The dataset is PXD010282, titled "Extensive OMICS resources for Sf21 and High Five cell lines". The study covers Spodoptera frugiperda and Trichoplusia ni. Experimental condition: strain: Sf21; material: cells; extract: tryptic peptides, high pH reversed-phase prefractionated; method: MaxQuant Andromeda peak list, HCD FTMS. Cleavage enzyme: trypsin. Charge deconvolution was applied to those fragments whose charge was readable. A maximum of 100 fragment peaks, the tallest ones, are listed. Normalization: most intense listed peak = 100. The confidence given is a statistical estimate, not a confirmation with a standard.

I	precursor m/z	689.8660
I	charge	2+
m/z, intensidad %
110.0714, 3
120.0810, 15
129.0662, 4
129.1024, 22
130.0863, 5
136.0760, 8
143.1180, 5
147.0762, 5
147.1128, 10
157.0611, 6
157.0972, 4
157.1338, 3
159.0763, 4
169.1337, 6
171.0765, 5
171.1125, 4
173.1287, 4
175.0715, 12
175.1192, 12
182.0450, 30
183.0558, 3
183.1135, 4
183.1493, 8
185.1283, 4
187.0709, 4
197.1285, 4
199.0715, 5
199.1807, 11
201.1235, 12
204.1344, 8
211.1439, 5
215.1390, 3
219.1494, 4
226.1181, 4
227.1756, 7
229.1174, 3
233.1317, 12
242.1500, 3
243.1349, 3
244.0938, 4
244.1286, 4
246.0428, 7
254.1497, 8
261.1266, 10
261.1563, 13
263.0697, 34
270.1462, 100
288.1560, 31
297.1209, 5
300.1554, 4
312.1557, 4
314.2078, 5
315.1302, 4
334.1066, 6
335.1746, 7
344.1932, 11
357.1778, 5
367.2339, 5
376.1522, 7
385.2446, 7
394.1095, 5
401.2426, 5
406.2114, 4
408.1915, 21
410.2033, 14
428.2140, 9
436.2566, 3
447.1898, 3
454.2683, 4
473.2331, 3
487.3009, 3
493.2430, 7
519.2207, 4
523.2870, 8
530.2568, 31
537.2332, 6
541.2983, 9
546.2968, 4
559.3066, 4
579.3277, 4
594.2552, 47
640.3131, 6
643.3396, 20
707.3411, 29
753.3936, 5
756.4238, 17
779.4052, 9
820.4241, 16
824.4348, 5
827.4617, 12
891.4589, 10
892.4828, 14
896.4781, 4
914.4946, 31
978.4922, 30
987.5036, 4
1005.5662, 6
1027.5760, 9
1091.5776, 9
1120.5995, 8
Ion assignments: 147.1128 y1, 261.1563 y2, 408.1915 y3, 537.2332 y4, 594.2552 y5, 707.3411 y6, 820.4241 y7, 891.4589 y8, 978.4922 y9, 1091.5776 y10, 546.2968 y10^2, 175.0715 b2, 288.1560 b3, 401.2426 b4, 559.3066 b6, 129.1024 y1-18, 130.0863 y1-17, 244.1286 y2-17, 344.1932 y3-64, 473.2331 y4-64, 519.2207 y4-18, 530.2568 y5-64, 643.3396 y6-64, 756.4238 y7-64, 827.4617 y8-64, 914.4946 y9-64, 1027.5760 y10-64, 157.0611 b2-18, 270.1462 b3-18, 541.2983 b6-18, 147.0762 a2, 300.1554 internal-LGE, 314.2078 internal-SLL, 334.1066 internal-GEM[Oxidation], 385.2446 internal-LLSA, 447.1898 internal-LGEM[Oxidation]
Peptide call: SSLLSALLGEM[Oxidation]NK
Est. probability: 0.99
Theoretical neutral mass: 1377.7174 Da; Intensity explained: 56%; Neutral mass: 1377.717 Da; Order not fixed by the main ion series: none